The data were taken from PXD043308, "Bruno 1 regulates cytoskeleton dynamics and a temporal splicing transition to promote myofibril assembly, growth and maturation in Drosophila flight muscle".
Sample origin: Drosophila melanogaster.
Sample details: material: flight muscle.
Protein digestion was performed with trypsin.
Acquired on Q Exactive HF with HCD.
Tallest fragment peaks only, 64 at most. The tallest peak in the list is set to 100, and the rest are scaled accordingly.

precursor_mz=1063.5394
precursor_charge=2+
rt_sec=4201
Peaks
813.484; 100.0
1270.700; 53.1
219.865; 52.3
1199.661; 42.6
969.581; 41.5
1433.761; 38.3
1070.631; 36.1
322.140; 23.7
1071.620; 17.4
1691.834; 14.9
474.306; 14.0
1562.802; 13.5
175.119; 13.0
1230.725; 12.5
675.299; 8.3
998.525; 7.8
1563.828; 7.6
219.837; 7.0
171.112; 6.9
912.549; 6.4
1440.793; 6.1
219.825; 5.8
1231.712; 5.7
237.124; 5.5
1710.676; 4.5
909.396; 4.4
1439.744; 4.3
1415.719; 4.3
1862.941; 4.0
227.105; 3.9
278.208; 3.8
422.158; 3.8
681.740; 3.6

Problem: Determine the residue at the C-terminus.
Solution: Arginine (R)

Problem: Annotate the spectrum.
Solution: 175.119: y1 +R, 474.306: y4 +SIV, 813.484: y7 +PIE, 912.549: y8 +V, 969.581: y9 +G, 1070.631: y10 +T, 1199.661: y11 +E, 1270.700: y12 +A, 1433.761: y13 +Y, 1562.802: y14 +E, 1691.834: y15 +E, 322.140: b3 +TYG, 675.299: b6-H2O, 909.396: b8-H2O, 237.124: a2, 171.112: int. GL, 422.158: int. EEY

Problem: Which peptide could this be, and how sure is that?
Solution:
  TYGLEEYAETGVPIESIVR | 99%

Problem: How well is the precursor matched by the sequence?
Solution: Theoretical m/z 1063.5362; mass error +3.0 ppm.